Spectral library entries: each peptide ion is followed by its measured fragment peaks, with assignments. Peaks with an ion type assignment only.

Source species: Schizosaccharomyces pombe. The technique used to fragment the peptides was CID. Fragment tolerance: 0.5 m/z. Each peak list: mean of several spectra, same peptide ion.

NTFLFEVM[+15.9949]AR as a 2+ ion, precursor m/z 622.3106
m/z=216.10; rel=7.1; assignment=b2
m/z=345.10; rel=5.7; assignment=b3-H2O
m/z=363.20; rel=25.6; assignment=b3
m/z=393.20; rel=18.9; assignment=y3
m/z=458.20; rel=11.0; assignment=b4-H2O
m/z=476.20; rel=24.9; assignment=b4
m/z=492.30; rel=26.2; assignment=y4
m/z=514.90; rel=9.7; assignment=y8++
m/z=565.30; rel=6.7; assignment=y9++
m/z=606.40; rel=27.6; assignment=b5-NH3
m/z=613.20; rel=100.0; assignment=p-H2O++
m/z=734.40; rel=6.3; assignment=b6-H2O
m/z=735.40; rel=7.2; assignment=b6-NH3
m/z=752.30; rel=14.9; assignment=b6
m/z=768.40; rel=96.1; assignment=y6
m/z=769.40; rel=8.4; assignment=y6 isotope
m/z=851.40; rel=9.3; assignment=b7
m/z=881.50; rel=49.0; assignment=y7
m/z=882.50; rel=6.0; assignment=y7 isotope
m/z=998.50; rel=7.6; assignment=b8
m/z=1028.50; rel=35.5; assignment=y8
Estimated probability: 99%

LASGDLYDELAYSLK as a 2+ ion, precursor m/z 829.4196
m/z=260.20; rel=4.1; assignment=y2
m/z=347.30; rel=21.2; assignment=y3
m/z=426.30; rel=8.7; assignment=b5-H2O
m/z=444.30; rel=5.8; assignment=b5
m/z=492.40; rel=3.9; assignment=y4-H2O
m/z=510.30; rel=35.6; assignment=y4
m/z=511.40; rel=4.5; assignment=y4 isotope
m/z=539.30; rel=11.9; assignment=b6-H2O
m/z=557.30; rel=9.8; assignment=b6
m/z=581.40; rel=27.4; assignment=y5
m/z=694.40; rel=16.3; assignment=y6
m/z=702.30; rel=13.2; assignment=b7-H2O
m/z=720.40; rel=10.0; assignment=b7
m/z=728.50; rel=18.4; assignment=y13-H2O++
m/z=737.40; rel=24.5; assignment=y13++
m/z=772.90; rel=6.1; assignment=y14++
m/z=805.50; rel=13.1; assignment=y7-H2O
m/z=817.30; rel=11.8; assignment=b8-H2O
m/z=820.40; rel=37.2; assignment=p-H2O++
m/z=938.40; rel=68.0; assignment=y8
m/z=939.50; rel=12.3; assignment=y8 isotope
m/z=946.40; rel=8.7; assignment=b9-H2O
m/z=964.40; rel=10.0; assignment=b9
m/z=1059.50; rel=8.0; assignment=b10-H2O
m/z=1077.40; rel=9.6; assignment=b10
m/z=1083.60; rel=3.7; assignment=y9-H2O
m/z=1101.50; rel=100.0; assignment=y9
m/z=1102.50; rel=19.7; assignment=y9 isotope
m/z=1130.40; rel=12.0; assignment=b11-H2O
m/z=1148.40; rel=17.4; assignment=b11
m/z=1149.50; rel=4.7; assignment=b11 isotope
m/z=1214.60; rel=32.3; assignment=y10
m/z=1215.60; rel=7.6; assignment=y10 isotope
m/z=1293.50; rel=10.8; assignment=b12-H2O
m/z=1311.50; rel=20.8; assignment=b12
m/z=1329.60; rel=10.4; assignment=y11
m/z=1330.60; rel=3.7; assignment=y11 isotope
m/z=1380.50; rel=3.7; assignment=b13-H2O
m/z=1386.60; rel=13.1; assignment=y12
m/z=1387.70; rel=4.3; assignment=y12 isotope
m/z=1398.50; rel=3.9; assignment=b13
m/z=1473.60; rel=20.4; assignment=y13
m/z=1474.70; rel=5.8; assignment=y13 isotope
m/z=1493.60; rel=4.7; assignment=b14-H2O
Estimated probability: 99%